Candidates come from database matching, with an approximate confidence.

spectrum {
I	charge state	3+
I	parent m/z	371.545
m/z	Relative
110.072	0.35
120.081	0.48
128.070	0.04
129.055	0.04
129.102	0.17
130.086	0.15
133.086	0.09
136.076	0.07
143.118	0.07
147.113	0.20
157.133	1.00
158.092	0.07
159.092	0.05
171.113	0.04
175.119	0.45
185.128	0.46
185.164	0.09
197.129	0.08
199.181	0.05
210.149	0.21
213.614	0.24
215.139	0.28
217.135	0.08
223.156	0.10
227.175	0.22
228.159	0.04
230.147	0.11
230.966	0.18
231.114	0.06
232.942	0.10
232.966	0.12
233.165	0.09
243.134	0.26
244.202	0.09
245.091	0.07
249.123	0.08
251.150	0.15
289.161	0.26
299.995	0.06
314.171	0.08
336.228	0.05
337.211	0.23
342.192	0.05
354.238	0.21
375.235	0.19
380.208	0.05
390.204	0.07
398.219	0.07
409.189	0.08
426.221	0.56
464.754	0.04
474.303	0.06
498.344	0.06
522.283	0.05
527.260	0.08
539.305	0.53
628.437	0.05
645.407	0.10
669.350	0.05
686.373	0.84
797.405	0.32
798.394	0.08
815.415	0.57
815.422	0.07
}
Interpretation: LALEFLHNR
Reliability: 0.99
Mods: none; Elemental formula: C51H81N15O13; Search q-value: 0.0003; Neutral mass: 1111.613 Da
Identified fragments: 175.119: y1; 289.161: y2; 426.221: y3; 213.614: y3 2+; 539.305: y4; 686.373: y5; 815.415: y6; 464.754: y7 2+; 185.128: b2; 158.092: y1-NH3; 409.189: y3-NH3; 522.283: y4-NH3; 669.350: y5-NH3; 797.405: y6-H2O; 798.394: y6-NH3; 157.133: a2; 215.139: internal LE-CO; 223.156: internal LH-CO; 243.134: internal LE; 251.150: internal LH; 314.171: internal ALE; 390.204: internal LEF; 398.219: internal FLH; 527.260: internal EFLH; 110.072: imm(H); 120.081: imm(F)

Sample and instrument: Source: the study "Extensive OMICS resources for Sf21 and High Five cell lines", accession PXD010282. Species listed for the study: Spodoptera frugiperda and Trichoplusia ni. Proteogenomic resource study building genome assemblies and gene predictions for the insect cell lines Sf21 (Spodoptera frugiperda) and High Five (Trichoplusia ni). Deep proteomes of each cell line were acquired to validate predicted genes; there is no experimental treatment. Protein digestion was performed with trypsin. Where isotope peaks gave a fragment's charge, it was converted to its singly charged m/z.